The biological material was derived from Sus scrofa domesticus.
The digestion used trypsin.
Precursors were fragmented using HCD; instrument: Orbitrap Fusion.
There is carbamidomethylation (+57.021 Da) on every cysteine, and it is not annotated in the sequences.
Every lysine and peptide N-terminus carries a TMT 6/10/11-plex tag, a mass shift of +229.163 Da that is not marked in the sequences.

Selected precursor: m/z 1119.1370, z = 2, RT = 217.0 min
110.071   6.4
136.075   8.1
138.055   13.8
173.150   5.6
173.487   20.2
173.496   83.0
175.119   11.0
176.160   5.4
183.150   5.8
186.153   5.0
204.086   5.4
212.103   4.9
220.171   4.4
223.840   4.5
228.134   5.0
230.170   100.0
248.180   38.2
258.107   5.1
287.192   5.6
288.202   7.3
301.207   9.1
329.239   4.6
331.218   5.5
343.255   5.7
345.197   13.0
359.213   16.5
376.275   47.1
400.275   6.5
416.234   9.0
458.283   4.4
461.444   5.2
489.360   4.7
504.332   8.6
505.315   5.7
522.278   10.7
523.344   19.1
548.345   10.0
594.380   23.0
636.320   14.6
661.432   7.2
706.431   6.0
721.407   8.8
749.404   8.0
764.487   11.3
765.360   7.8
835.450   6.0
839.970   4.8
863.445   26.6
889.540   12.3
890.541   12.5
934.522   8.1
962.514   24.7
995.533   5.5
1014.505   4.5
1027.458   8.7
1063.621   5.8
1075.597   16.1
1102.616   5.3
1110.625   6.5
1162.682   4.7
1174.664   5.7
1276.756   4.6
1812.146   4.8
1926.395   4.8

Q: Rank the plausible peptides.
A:
  EYGGLNVLVNNAGIAFK: firm, 99%

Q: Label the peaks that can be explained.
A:
  376.275 y(1) +K
  523.344 y(2) +F
  594.380 y(3) +A
  764.487 y(5) +GI
  1162.682 y(9)
  359.213 b(1) +E
  522.278 b(2) +Y
  636.320 b(4) +GG
  749.404 b(5) +L
  863.445 b(6) +N
  962.514 b(7) +V
  1075.597 b(8) +L
  1174.664 b(9) +V
  331.218 a(1)
  721.407 a(5)
  835.450 a(6)
  934.522 a(7)
  1110.625 p-NH3++
  228.134 internal GGL
  136.075 imm Y
  230.170 whole tag

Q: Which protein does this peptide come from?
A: Carbonyl reductase (NADPH) (A0A481BPQ4), residues 80 to 96 (not unique: other genes encoding it, 9).

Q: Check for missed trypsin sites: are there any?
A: Zero.